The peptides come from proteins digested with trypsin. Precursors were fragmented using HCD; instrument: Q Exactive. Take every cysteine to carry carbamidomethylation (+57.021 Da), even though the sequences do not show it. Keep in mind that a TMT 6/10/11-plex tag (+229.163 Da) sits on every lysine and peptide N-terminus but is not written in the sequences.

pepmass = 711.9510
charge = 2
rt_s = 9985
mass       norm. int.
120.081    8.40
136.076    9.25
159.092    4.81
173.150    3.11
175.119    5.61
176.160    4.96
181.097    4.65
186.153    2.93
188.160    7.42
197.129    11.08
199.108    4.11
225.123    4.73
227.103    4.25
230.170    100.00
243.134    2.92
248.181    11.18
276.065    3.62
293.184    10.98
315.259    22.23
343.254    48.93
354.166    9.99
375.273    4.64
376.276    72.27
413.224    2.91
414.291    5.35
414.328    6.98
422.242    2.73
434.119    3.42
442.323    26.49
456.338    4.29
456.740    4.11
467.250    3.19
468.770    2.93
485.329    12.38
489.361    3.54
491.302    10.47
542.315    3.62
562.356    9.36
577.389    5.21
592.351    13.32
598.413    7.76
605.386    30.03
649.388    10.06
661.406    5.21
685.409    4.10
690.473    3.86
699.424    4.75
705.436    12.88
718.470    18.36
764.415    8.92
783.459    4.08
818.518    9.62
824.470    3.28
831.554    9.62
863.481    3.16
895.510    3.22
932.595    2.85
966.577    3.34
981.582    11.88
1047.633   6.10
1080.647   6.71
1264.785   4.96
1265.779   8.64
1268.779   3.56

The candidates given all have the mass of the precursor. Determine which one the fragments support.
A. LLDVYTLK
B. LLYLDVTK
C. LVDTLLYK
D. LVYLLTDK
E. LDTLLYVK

Which one? D, LVYLLTDK. Matched ions (b and y): 6 for A, 5 for B, 7 for C, 14 for D and 4 for E.

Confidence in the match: 99%
Fragment matches: 376.276 is y1 | 491.302 is y2 | 592.351 is y3 | 705.436 is y4 | 818.518 is y5 | 981.582 is y6 | 1080.647 is y7 | 343.254 is b1 | 442.323 is b2 | 605.386 is b3 | 718.470 is b4 | 831.554 is b5 | 932.595 is b6 | 1047.633 is b7 | 315.259 is a1 | 414.328 is a2 | 577.389 is a3 | 690.473 is a4 | 136.076 is immonium Y | 230.170 is whole tag